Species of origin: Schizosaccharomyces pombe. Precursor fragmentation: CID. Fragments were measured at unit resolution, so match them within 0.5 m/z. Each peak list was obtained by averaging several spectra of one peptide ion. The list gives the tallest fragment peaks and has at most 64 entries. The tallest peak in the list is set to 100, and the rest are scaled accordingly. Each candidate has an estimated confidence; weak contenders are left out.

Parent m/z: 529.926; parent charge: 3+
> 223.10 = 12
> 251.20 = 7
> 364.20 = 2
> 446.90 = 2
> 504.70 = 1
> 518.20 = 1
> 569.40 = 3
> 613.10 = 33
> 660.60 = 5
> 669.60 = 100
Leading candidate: SYLSEDQTRPTYK
P(correct): 90%
Close rivals: none
Elemental formula: C69H106N18O25; Calculated mass: 1586.7577 Da; Matched intensity: 97%; Bond coverage: 3 of 12; Species: Schizosaccharomyces pombe
Peak identities:
> 223.10 = 12 "a2"
> 251.20 = 7 "b2"
> 364.20 = 2 "b3"
> 446.90 = 2 "n/a"
> 504.70 = 1 "n/a"
> 518.20 = 1 "n/a"
> 569.40 = 3 "y9++"
> 613.10 = 33 "y10++"
> 660.60 = 5 "y11-H2O++"
> 669.60 = 100 "y11++"